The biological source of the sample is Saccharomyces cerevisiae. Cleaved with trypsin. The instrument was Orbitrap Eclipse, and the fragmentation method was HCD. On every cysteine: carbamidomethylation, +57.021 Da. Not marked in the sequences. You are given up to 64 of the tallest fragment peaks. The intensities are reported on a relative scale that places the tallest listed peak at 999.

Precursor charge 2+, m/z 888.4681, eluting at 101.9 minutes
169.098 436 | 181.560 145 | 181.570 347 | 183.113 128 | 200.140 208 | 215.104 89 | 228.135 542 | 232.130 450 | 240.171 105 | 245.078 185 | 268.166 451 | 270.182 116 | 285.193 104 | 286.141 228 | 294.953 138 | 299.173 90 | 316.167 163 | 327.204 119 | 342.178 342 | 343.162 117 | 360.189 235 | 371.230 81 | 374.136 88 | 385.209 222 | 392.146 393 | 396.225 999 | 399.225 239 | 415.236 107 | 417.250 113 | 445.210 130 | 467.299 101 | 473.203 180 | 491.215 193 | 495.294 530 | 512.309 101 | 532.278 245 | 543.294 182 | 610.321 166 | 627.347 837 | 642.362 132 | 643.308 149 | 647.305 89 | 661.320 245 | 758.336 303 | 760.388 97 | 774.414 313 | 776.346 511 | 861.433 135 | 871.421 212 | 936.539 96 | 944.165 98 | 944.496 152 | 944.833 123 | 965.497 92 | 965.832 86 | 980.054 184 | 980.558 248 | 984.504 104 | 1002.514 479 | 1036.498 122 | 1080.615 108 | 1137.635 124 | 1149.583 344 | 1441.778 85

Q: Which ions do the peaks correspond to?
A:
| m/z | ion |
|---|---|
| 396.225 | internal PAVQ |
| 627.347 | y6 |
| 228.135 | internal VQ |
| 495.294 | internal PAVQV |
| 776.346 | b6 |
| 1002.514 | b8 |
| 268.166 | internal PAV |
| 232.130 | y2 |
| 169.098 | internal PA |
| 392.146 | b3 |
| 1149.583 | b9 |
| 342.178 | y3-H2O |
| 774.414 | y7 |
| 758.336 | b6-H2O |
| 532.278 | internal DFVK[Acetyl] |
| 661.320 | b5 |
| 399.225 | internal K[Acetyl]DI |
| 360.189 | y3 |
| 286.141 | internal K[Acetyl]D |
| 385.209 | internal VK[Acetyl]D |
| 871.421 | b7-H2O |
| 200.140 | internal VQ-CO |
| 491.215 | b4 |
| 245.078 | b2 |
| 473.203 | b4-H2O |
| 610.321 | y6-NH3 |
| 316.167 | internal FPA |
| 643.308 | b5-H2O |
| 327.204 | internal VQV |
| 343.162 | y3-NH3 |
| 270.182 | internal VK[Acetyl] |
| 417.250 | internal FVK[Acetyl] |
| 415.236 | internal FPAV |
| 984.504 | b8-H2O |
| 512.309 | internal K[Acetyl]DIL |
| 299.173 | internal AVQ |
| 215.104 | y2-NH3 |
| 374.136 | b3-H2O |

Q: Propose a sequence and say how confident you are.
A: EDFVK[Acetyl]DILFPAVQVN, probability 0.99

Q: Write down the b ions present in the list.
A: b2, b3, b4, b5, b6, b8 and b9.

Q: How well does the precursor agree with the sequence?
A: Computed m/z 888.4644, giving +4.2 ppm error.

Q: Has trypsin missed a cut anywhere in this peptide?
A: It has none.